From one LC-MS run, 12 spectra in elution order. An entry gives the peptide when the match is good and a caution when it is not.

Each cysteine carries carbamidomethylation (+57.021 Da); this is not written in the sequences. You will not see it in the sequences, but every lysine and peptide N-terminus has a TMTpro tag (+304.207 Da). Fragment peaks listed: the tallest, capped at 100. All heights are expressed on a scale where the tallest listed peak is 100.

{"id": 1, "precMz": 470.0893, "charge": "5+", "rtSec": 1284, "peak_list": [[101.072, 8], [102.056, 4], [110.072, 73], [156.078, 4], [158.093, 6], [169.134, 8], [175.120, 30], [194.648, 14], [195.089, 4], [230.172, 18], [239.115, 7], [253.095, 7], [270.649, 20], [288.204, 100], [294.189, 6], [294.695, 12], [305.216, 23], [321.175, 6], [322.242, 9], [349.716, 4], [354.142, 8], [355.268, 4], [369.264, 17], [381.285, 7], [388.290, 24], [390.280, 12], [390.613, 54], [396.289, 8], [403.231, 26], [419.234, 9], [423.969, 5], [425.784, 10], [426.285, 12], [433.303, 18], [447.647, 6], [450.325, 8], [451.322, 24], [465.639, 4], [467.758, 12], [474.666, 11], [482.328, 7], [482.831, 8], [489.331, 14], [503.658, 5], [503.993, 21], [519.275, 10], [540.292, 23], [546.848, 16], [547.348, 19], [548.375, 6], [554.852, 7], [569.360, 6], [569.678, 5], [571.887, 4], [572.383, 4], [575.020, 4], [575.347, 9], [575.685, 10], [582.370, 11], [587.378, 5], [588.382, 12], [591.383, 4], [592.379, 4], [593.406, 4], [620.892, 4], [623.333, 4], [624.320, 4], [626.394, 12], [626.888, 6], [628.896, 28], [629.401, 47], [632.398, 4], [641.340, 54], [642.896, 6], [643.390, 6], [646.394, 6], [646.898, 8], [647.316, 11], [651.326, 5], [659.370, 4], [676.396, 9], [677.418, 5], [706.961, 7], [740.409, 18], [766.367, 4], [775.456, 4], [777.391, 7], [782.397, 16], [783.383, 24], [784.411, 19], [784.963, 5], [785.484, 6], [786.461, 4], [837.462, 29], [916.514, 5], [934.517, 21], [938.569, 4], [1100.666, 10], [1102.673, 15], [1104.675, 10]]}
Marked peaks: [(101.072, "immonium Q"), (110.072, "immonium H"), (158.093, "y1-NH3"), (175.120, "y1"), (239.115, "TH internal"), (253.095, "HD internal"), (270.649, "y4++"), (288.204, "y2"), (305.216, "whole tag"), (321.175, "y5++"), (354.142, "THD internal"), (369.264, "b1++"), (390.613, "b2+++"), (403.231, "y3"), (419.234, "y7++"), (433.303, "b3+++"), (467.758, "y8++"), (503.993, "b5+++"), (540.292, "y4"), (623.333, "y5-H2O"), (641.340, "y5"), (647.316, "PPVTHD internal"), (676.396, "KQD internal"), (706.961, "b4++"), (740.409, "y6"), (837.462, "y7"), (934.517, "y8")]
Possible sequences: {"KKQDPPVTHDLR": "secure, 99%"}
Chemical formula: C86[13C]21H179N23[15N]6O28; Calculated monoisotopic mass: 2345.4001 Da; Precursor mass error: +4.3 ppm; Bonds covered: 11 of 11; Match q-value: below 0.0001

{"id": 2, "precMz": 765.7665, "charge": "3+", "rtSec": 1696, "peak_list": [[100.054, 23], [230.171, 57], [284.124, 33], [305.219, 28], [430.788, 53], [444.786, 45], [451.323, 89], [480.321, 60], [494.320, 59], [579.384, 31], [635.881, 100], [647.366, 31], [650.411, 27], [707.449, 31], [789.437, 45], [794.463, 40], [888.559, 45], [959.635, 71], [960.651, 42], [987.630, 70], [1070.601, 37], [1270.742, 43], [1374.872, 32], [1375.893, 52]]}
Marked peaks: [(284.124, "PAD internal"), (305.219, "whole tag"), (444.786, "b6++"), (451.323, "y1"), (494.320, "b7++"), (579.384, "y2"), (635.881, "b10++"), (650.411, "y3"), (707.449, "y4"), (794.463, "y5"), (888.559, "b6"), (959.635, "a7"), (987.630, "b7"), (1270.742, "b10")]
Possible sequences: {"RVGLSAVPADACSGAQK": "secure, 99%"}
Chemical formula: C85[13C]14H169N25[15N]4O30S; Calculated monoisotopic mass: 2294.2662 Da; Precursor mass error: +5.0 ppm; Bonds covered: 8 of 16; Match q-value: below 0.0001

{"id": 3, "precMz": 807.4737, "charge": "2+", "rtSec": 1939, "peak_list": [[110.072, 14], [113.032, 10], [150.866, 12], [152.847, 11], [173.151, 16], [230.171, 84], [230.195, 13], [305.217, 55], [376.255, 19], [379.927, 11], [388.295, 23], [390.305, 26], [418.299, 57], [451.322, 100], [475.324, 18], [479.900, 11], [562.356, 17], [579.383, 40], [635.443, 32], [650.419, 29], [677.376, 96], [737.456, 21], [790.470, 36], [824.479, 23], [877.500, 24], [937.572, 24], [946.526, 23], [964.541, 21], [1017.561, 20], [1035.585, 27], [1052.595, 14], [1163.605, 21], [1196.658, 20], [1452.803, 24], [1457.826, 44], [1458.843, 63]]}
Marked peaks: [(305.217, "whole tag"), (390.305, "a1"), (418.299, "b1"), (451.322, "y1"), (475.324, "b2"), (562.356, "b3"), (579.383, "y2"), (650.419, "y3"), (677.376, "b4"), (737.456, "y4"), (790.470, "b5"), (824.479, "y5"), (877.500, "b6"), (937.572, "y6"), (946.526, "b7-H2O"), (964.541, "b7"), (1017.561, "b8-H2O"), (1035.585, "b8"), (1052.595, "y7"), (1196.658, "y9")]
Possible sequences: {"LGSDLSSAQK": "secure, 99%"}
Chemical formula: C57[13C]14H122N14[15N]4O23; Calculated monoisotopic mass: 1612.9281 Da; Precursor mass error: +2.9 ppm; Bonds covered: 9 of 9; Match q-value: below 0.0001

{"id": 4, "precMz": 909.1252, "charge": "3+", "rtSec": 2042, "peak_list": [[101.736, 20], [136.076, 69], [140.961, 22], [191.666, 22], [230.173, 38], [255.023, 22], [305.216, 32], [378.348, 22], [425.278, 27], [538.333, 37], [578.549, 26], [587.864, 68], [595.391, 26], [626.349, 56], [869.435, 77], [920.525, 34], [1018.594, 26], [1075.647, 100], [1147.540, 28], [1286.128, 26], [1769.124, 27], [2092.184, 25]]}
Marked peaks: [(136.076, "immonium Y"), (305.216, "whole tag"), (425.278, "y4++"), (538.333, "y6++"), (587.864, "y7++"), (626.349, "b3"), (869.435, "b5"), (1075.647, "y6"), (1147.540, "b7")]
Possible sequences: {"SAYQDYDSDSDVPEELKR": "probable, 90%"}
Chemical formula: C105[13C]14H183N25[15N]4O43; Calculated monoisotopic mass: 2724.3376 Da; Precursor mass error: +5.9 ppm; Bonds covered: 6 of 17; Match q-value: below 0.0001

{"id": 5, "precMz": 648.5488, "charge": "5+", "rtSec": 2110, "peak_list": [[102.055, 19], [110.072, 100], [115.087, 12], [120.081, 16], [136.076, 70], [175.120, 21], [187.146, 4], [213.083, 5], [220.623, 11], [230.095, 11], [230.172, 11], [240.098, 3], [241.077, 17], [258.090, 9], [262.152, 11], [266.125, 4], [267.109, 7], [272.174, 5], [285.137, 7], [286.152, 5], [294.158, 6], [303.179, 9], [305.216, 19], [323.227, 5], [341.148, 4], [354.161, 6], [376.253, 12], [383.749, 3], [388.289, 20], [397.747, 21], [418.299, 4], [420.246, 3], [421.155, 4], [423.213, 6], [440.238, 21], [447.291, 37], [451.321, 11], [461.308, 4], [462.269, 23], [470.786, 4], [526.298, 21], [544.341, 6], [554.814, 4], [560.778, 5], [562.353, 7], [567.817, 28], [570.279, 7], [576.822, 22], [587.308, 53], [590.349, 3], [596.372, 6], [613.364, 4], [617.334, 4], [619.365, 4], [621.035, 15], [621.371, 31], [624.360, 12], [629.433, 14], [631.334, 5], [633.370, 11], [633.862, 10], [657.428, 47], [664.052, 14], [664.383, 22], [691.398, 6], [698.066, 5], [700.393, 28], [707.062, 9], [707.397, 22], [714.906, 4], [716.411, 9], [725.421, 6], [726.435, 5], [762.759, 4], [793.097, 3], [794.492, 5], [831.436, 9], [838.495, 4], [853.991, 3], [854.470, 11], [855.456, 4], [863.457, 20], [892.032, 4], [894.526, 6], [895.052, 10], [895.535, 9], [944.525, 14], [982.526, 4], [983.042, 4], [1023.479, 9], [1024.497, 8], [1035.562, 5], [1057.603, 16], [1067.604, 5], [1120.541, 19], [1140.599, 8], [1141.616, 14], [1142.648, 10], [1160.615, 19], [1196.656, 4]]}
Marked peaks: [(102.055, "immonium E"), (110.072, "immonium H"), (120.081, "immonium F"), (136.076, "immonium Y"), (175.120, "y1"), (220.623, "y3++"), (230.095, "PC-CO internal"), (258.090, "PC internal"), (266.125, "HQ internal"), (267.109, "HE internal"), (285.137, "FH internal"), (286.152, "y2-NH3"), (294.158, "y4++"), (303.179, "y2"), (305.216, "whole tag"), (376.253, "b1"), (397.747, "b5++"), (421.155, "PCY internal"), (423.213, "y3-NH3"), (440.238, "y3"), (447.291, "b2"), (462.269, "b6++"), (526.298, "b7++"), (544.341, "b3"), (560.778, "y8++"), (562.353, "KE internal"), (567.817, "b8-H2O++"), (570.279, "y4-NH3"), (576.822, "b8++"), (587.308, "y4"), (596.372, "YK internal"), (621.035, "b11+++"), (621.371, "b11+++ isotope"), (624.360, "b9-H2O++"), (629.433, "a4"), (633.370, "b9++"), (657.428, "b4"), (664.052, "b12+++"), (664.383, "b12+++ isotope"), (691.398, "KEE internal"), (700.393, "y5"), (707.062, "b13+++"), (707.397, "b13+++ isotope"), (725.421, "YKE internal"), (794.492, "b5"), (863.457, "y6"), (1023.479, "y7"), (1120.541, "y8")]
Possible sequences: {"AAPIHEQTLYKEEPCYIFHQR": "secure, 99%"}
Chemical formula: C135[13C]14H226N34[15N]4O40S; Calculated monoisotopic mass: 3237.6890 Da; Precursor mass error: +5.7 ppm; Bonds covered: 19 of 20; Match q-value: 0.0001

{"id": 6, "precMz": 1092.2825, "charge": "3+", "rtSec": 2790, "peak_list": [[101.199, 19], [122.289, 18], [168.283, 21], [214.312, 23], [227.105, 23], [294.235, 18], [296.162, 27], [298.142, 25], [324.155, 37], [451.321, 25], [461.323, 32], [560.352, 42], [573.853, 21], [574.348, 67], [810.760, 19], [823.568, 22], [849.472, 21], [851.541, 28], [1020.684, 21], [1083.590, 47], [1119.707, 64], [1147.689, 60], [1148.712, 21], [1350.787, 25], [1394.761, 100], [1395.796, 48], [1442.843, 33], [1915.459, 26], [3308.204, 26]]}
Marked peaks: [(298.142, "PEA internal"), (324.155, "PPE internal"), (461.323, "b1"), (574.348, "b8++"), (851.541, "b5"), (1083.590, "y9"), (1147.689, "b8"), (1394.761, "y12")]
Possible sequences: {"RPPPVPAQPPEPEALPTIYVITPTYAR": "uncertain, 60%"}

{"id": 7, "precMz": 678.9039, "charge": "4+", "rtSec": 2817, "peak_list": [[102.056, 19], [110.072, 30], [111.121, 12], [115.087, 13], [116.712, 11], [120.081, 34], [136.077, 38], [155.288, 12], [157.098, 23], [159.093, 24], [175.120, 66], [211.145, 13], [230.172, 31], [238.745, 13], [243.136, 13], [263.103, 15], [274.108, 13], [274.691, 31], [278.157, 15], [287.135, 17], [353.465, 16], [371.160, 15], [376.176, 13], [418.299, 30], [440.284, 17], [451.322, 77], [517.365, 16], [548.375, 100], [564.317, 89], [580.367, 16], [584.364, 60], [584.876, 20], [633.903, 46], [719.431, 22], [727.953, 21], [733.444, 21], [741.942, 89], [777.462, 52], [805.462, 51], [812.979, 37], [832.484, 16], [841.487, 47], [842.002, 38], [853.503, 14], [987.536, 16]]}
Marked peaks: [(102.056, "immonium E"), (211.145, "LP internal"), (274.691, "y2++"), (451.322, "y1"), (548.375, "y2"), (584.364, "b5++"), (633.903, "b6++"), (741.942, "b8++"), (777.462, "b9++"), (805.462, "y4"), (812.979, "b10++"), (832.484, "b11-H2O++"), (841.487, "b11++")]
Possible sequences: {"KISTEVSEAAGLLPCPK": "secure, 99%"}
Chemical formula: C102[13C]21H209N23[15N]6O35S; Calculated monoisotopic mass: 2711.5713 Da; Precursor mass error: +5.6 ppm; Bonds covered: 9 of 16; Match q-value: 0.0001

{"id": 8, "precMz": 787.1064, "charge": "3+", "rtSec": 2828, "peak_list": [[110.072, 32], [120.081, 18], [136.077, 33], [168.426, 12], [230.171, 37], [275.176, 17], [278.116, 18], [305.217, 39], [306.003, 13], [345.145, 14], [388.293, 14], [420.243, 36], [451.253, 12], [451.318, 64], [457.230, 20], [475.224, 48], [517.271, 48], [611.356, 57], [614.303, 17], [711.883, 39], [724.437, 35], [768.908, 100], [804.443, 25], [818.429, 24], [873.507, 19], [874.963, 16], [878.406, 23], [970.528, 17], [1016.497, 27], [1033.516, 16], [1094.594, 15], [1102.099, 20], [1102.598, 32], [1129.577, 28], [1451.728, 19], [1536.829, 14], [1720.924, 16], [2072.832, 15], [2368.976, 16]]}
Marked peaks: [(136.077, "immonium Y"), (278.116, "YN internal"), (305.217, "whole tag"), (420.243, "b1"), (451.318, "y1"), (457.230, "DDLL internal"), (517.271, "b7++"), (611.356, "y2"), (711.883, "b10++"), (724.437, "y3"), (768.908, "b11++"), (818.429, "b12++"), (874.963, "b13++"), (970.528, "y14++"), (1016.497, "b7-NH3"), (1033.516, "b7"), (1129.577, "b8-NH3")]
Possible sequences: {"DLGGRDDLLYNVICK": "secure, 99%"}
Chemical formula: C91[13C]14H173N23[15N]4O31S; Calculated monoisotopic mass: 2358.2863 Da; Precursor mass error: +4.7 ppm; Bonds covered: 7 of 14; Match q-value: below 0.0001

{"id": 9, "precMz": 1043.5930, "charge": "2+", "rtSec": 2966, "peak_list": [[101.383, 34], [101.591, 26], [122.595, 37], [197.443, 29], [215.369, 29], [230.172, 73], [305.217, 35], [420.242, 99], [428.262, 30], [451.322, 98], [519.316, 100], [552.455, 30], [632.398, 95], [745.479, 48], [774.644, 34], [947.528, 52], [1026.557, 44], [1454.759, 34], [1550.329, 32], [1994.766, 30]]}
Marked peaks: [(305.217, "whole tag"), (420.242, "b1"), (451.322, "y1"), (519.316, "b2"), (632.398, "b3"), (745.479, "b4"), (947.528, "b6"), (1026.557, "y6"), (1454.759, "y10")]
Possible sequences: {"DVLLSDLTNCTVK": "secure, 99%"}
Chemical formula: C78[13C]14H158N18[15N]4O29S; Calculated monoisotopic mass: 2085.1637 Da; Precursor mass error: +3.7 ppm; Bonds covered: 7 of 12; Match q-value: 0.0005

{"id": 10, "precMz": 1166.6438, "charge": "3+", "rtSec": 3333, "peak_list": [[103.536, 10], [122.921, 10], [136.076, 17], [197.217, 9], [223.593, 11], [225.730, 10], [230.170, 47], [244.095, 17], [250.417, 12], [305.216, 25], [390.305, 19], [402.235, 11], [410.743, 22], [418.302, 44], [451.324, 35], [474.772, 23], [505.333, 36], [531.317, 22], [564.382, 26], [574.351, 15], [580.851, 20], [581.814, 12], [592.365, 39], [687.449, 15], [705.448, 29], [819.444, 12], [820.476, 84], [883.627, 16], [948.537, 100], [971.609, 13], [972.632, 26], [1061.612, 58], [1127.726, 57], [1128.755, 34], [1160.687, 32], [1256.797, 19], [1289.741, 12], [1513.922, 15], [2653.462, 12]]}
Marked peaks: [(136.076, "immonium Y"), (244.095, "DQ internal"), (305.216, "whole tag"), (390.305, "a1"), (418.302, "b1"), (451.324, "y1"), (505.333, "b2"), (564.382, "y4++"), (574.351, "b3-H2O"), (592.365, "b3"), (687.449, "b4-H2O"), (705.448, "b4"), (820.476, "b5"), (883.627, "y2"), (948.537, "b6"), (1061.612, "b7"), (1127.726, "y4"), (1160.687, "b8"), (1256.797, "y5"), (1289.741, "b9"), (1513.922, "y8")]
Possible sequences: {"ISSLDQLVEGESYVCGSIEPFKK": "secure, 99%"}
Chemical formula: C138[13C]21H256N30[15N]6O48S; Calculated monoisotopic mass: 3496.8945 Da; Precursor mass error: +4.3 ppm; Bonds covered: 14 of 22; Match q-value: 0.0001

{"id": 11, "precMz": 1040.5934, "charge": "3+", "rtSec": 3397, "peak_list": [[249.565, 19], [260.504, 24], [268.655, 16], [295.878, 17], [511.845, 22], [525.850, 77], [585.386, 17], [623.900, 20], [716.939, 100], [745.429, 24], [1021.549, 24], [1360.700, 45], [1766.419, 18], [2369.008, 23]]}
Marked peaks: [(525.850, "b4++"), (623.900, "b6++"), (716.939, "b8++"), (745.429, "y7"), (1021.549, "y9"), (1360.700, "y12")]
Possible sequences: {"DKVVPVADIITPNQFEAELLSGR": "probable, 90%"}
Chemical formula: C128[13C]14H233N31[15N]4O42; Calculated monoisotopic mass: 3118.7523 Da; Precursor mass error: +1.9 ppm; Bonds covered: 6 of 22; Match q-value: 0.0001

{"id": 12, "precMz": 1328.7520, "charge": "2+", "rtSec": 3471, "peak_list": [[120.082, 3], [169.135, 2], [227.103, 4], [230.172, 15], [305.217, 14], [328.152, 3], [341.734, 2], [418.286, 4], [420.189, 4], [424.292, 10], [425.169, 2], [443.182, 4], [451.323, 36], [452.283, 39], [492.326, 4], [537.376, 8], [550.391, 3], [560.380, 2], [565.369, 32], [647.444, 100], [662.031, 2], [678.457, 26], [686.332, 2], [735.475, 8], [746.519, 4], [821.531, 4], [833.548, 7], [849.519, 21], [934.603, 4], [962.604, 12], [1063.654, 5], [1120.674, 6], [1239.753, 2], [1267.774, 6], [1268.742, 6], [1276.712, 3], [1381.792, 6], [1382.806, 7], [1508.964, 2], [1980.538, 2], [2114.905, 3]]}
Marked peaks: [(120.082, "immonium F"), (227.103, "PE internal"), (305.217, "whole tag"), (328.152, "PET internal"), (420.189, "TGFN internal"), (424.292, "a1"), (443.182, "PETD internal"), (451.323, "y1"), (452.283, "b1"), (537.376, "a2"), (550.391, "y2"), (565.369, "b2"), (647.444, "y3"), (678.457, "b3"), (735.475, "b4"), (746.519, "y4"), (833.548, "y5"), (849.519, "b5"), (962.604, "b6"), (1063.654, "b7"), (1120.674, "b8"), (1381.792, "b10"), (1382.806, "b10 isotope")]
Possible sequences: {"FLLGNLTGFNPETDSVPVK": "secure, 99%"}
Chemical formula: C110[13C]14H196N24[15N]4O35; Calculated monoisotopic mass: 2655.4769 Da; Precursor mass error: +4.7 ppm; Bonds covered: 14 of 18; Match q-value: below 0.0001

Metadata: The sample under study is from Mus musculus. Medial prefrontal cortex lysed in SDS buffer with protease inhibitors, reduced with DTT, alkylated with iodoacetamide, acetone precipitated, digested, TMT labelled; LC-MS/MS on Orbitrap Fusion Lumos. Recorded for this sample: material: medial prefrontal cortex. Digestion protease: trypsin. Run on Orbitrap Fusion Lumos.